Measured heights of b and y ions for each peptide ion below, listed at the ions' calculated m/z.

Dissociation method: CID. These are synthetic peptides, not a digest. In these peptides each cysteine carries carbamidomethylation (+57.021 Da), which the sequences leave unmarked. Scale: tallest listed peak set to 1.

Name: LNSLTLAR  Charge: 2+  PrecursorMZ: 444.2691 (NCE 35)
175.119:0.040 [y1] 228.134:0.510 [b2]
246.156:0.090 [y2] 315.166:0.130 [b3]
359.240:0.170 [y3] 387.727:0.020 [y7^2]
428.250:0.090 [b4] 460.288:0.620 [y4]
529.298:0.030 [b5] 573.372:0.220 [y5]
642.382:0.150 [b6] 660.404:1.000 [y6]
713.419:0.020 [b7] 774.447:0.080 [y7]

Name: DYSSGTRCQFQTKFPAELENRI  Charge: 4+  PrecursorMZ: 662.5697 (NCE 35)
279.098:0.050 [b2] 322.690:0.030 [y5^2]
366.130:0.020 [b3] 402.246:0.050 [y3]
510.183:0.010 [b5] 528.214:0.010 [b9^2]
531.289:0.110 [y4] 544.790:0.030 [y9^2]
574.305:0.010 [y14^3] 601.748:0.040 [b10^2]
601.942:0.030 [b15^3] 608.838:0.020 [y10^2]
625.621:0.040 [b16^3] 627.649:0.020 [y15^3]
644.373:0.140 [y5] 668.635:0.010 [b17^3]
679.683:0.040 [y16^3] 706.330:0.030 [b18^3]
713.365:0.060 [y17^3] 716.302:0.010 [b12^2]
723.391:0.080 [y12^2] 732.372:0.170 [y18^3]
749.344:0.030 [b19^3] 761.383:0.280 [y19^3]
767.332:0.020 [b7] 773.415:0.040 [y6]
780.349:0.020 [b13^2] 790.394:1.000 [y20^3]
796.925:0.050 [y13^2] 839.392:0.050 [b21^3]
844.452:0.020 [y7] 853.883:0.020 [b14^2]
927.362:0.020 [b8] 937.928:0.030 [b16^2]
941.505:0.020 [y8] 1002.449:0.110 [b17^2]
1058.991:0.020 [b18^2]

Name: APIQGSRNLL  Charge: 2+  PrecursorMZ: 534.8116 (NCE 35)
169.097:0.060 [b2] 245.186:0.090 [y2]
282.181:0.080 [b3] 355.701:0.020 [b7^2]
394.225:0.050 [y7^2] 410.240:0.160 [b4]
412.722:0.290 [b8^2] 450.767:0.200 [y8^2]
467.261:0.040 [b5] 469.264:1.000 [b9^2]
499.293:0.700 [y9^2] 515.330:0.050 [y4]
602.362:0.100 [y5] 659.383:0.710 [y6]
710.394:0.050 [b7] 787.442:0.460 [y7]
824.437:0.330 [b8] 900.526:0.210 [y8]
937.521:0.070 [b9]

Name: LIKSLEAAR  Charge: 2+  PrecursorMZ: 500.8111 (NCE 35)
175.119:0.020 [y1] 227.175:0.070 [b2]
317.193:0.070 [y3] 355.270:0.040 [b3]
387.727:1.000 [y7^2] 442.302:0.060 [b4]
444.269:0.130 [y8^2] 446.236:0.090 [y4]
555.386:0.030 [b5] 559.320:0.140 [y5]
646.352:0.640 [y6] 684.429:0.040 [b6]
755.466:0.010 [b7] 774.447:0.390 [y7]
826.503:0.020 [b8]

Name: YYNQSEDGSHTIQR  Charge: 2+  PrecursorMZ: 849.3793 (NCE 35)
303.178:0.133 [y2] 327.134:0.053 [b2]
416.262:0.173 [y3] 441.177:0.093 [b3]
517.309:0.267 [y4] 569.235:0.093 [b4]
629.295:0.027 [y11^2] 641.752:0.013 [b11^2]
654.368:0.307 [y5] 656.267:0.067 [b5]
686.316:0.707 [y12^2] 741.400:0.093 [y6]
767.848:0.240 [y13^2] 785.310:0.093 [b6]
798.422:1.000 [y7] 900.337:0.213 [b7]
913.449:0.400 [y8] 1042.491:0.267 [y9]
1044.391:0.013 [b9] 1129.523:0.613 [y10]
1181.449:0.173 [b10] 1257.582:0.093 [y11]
1282.497:0.133 [b11] 1371.625:0.080 [y12]
1395.581:0.160 [b12] 1523.640:0.173 [b13]

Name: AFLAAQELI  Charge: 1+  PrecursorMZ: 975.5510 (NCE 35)
403.234:0.010 [b4] 474.271:0.020 [b5]
502.287:0.020 [y4] 573.324:0.020 [y5]
602.330:0.070 [b6] 644.361:0.030 [y6]
731.372:0.370 [b7] 757.445:0.050 [y7]
844.456:1.000 [b8]

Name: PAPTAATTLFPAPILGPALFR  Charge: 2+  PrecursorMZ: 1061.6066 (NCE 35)
438.235:0.010 [b5] 509.272:0.030 [b6]
603.361:0.020 [y5] 610.320:0.030 [b7]
660.383:0.050 [y6] 711.367:0.020 [b8]
773.467:0.050 [y7] 807.474:0.080 [y15^2]
824.451:0.090 [b9] 971.520:0.320 [b10]
977.562:0.110 [y19^2] 983.604:0.090 [y9]
1054.641:0.030 [y10] 1139.609:0.040 [b12]
1151.693:1.000 [y11] 1298.762:0.540 [y12]
1349.746:0.030 [b14] 1411.846:0.130 [y13]
1462.830:0.030 [b15] 1512.894:0.080 [y14]
1519.852:0.010 [b16] 1613.941:0.060 [y15]
1684.979:0.030 [y16]

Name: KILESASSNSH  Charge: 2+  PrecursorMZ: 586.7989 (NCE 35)
242.186:0.080 [b2] 243.109:0.090 [y2]
355.270:0.100 [b3] 357.152:0.040 [y3]
444.184:0.100 [y4] 465.748:0.010 [b9^2]
466.209:0.100 [y9^2] 484.313:0.160 [b4]
509.264:0.200 [b10^2] 522.751:0.030 [y10^2]
531.216:0.290 [y5] 571.345:0.100 [b5]
602.253:0.180 [y6] 642.382:0.160 [b6]
689.285:0.530 [y7] 729.414:0.080 [b7]
816.446:0.060 [b8] 818.328:0.390 [y8]
930.489:0.110 [b9] 931.412:1.000 [y9]
1017.521:0.620 [b10] 1044.496:0.470 [y10]

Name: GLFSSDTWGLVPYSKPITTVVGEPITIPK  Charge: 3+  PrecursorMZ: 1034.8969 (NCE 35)
405.213:0.010 [b4] 458.297:0.020 [y4]
607.272:0.020 [b6] 668.434:0.070 [y6]
708.320:0.020 [b7] 732.937:0.010 [y14^2]
796.985:0.020 [y15^2] 797.477:0.070 [y7]
819.912:0.020 [b15^2] 840.501:0.050 [y16^2]
854.498:0.240 [y8] 868.438:0.020 [b16^2]
894.399:0.070 [b8] 922.032:0.030 [y17^2]
924.980:0.040 [b17^2] 951.421:0.040 [b9]
953.567:0.380 [y9] 970.559:1.000 [y18^2]
975.504:0.060 [b18^2] 1020.093:0.100 [y19^2]
1026.028:0.010 [b19^2] 1052.635:0.040 [y10]
1064.505:0.050 [b10] 1075.562:0.110 [b20^2]
1076.635:0.060 [y20^2] 1105.146:0.260 [y21^2]
1125.096:0.140 [b21^2] 1153.683:0.090 [y11]
1163.573:0.290 [b11] 1198.185:0.050 [y22^2]
1218.128:0.020 [b23^2] 1248.709:0.100 [y23^2]
1254.730:0.080 [y12] 1260.626:0.020 [b12]
1266.655:0.020 [b24^2] 1306.223:0.090 [y24^2]
1349.739:0.060 [y25^2] 1367.814:0.020 [y13]
1373.721:0.040 [b26^2] 1393.255:0.030 [y26^2]
1423.689:0.010 [b13] 1430.263:0.050 [b27^2]
1464.867:0.060 [y14] 1466.789:0.030 [y27^2]
1478.789:0.020 [b28^2] 1510.721:0.010 [b14]
1638.816:0.020 [b15]

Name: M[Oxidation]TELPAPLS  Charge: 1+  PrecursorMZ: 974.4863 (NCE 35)
316.187:0.230 [y3] 378.133:0.070 [b3]
387.224:0.010 [y4] 484.277:1.000 [y5]
491.217:0.210 [b4] 588.270:0.040 [b5]
597.361:0.180 [y6] 659.307:0.580 [b6]
726.403:0.030 [y7] 756.360:0.060 [b7]
869.444:0.750 [b8]

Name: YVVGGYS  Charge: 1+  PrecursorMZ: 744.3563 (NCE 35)
263.139:0.373 [b2] 269.113:0.136 [y2]
362.207:0.339 [b3] 383.156:1.000 [y4]
419.229:0.085 [b4] 476.250:0.796 [b5]
482.225:0.796 [y5] 581.293:0.051 [y6]
639.314:0.017 [b6]

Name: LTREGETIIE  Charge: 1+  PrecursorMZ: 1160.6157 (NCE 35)
371.240:0.020 [b3] 500.283:0.080 [b4]
557.304:0.090 [b5] 686.347:0.530 [b6]
787.394:0.100 [b7] 790.383:0.010 [y7]
900.479:0.350 [b8] 946.484:0.190 [y8]
1013.563:1.000 [b9] 1047.532:0.050 [y9]

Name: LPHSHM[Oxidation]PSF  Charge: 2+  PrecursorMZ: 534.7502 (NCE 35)
166.086:0.010 [y1] 211.144:0.010 [b2]
253.118:0.020 [y2] 348.203:0.020 [b3]
350.171:0.190 [y3] 408.695:0.040 [b7^2]
429.682:1.000 [y7^2] 435.235:0.020 [b4]
452.211:0.300 [b8^2] 478.208:0.140 [y8^2]
497.206:0.060 [y4] 572.294:0.030 [b5]
719.329:0.160 [b6] 721.297:0.030 [y6]
858.356:0.050 [y7] 903.414:0.010 [b8]

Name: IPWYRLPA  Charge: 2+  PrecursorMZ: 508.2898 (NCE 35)
187.108:0.020 [y2] 211.144:0.030 [b2]
358.698:0.010 [b5^2] 397.223:0.020 [b3]
403.221:0.110 [y6^2] 415.240:0.010 [b6^2]
451.748:1.000 [y7^2] 456.293:0.040 [y4]
463.766:0.040 [b7^2] 619.356:0.090 [y5]
716.388:0.010 [b5] 805.436:0.180 [y6]
829.472:0.030 [b6] 902.488:0.040 [y7]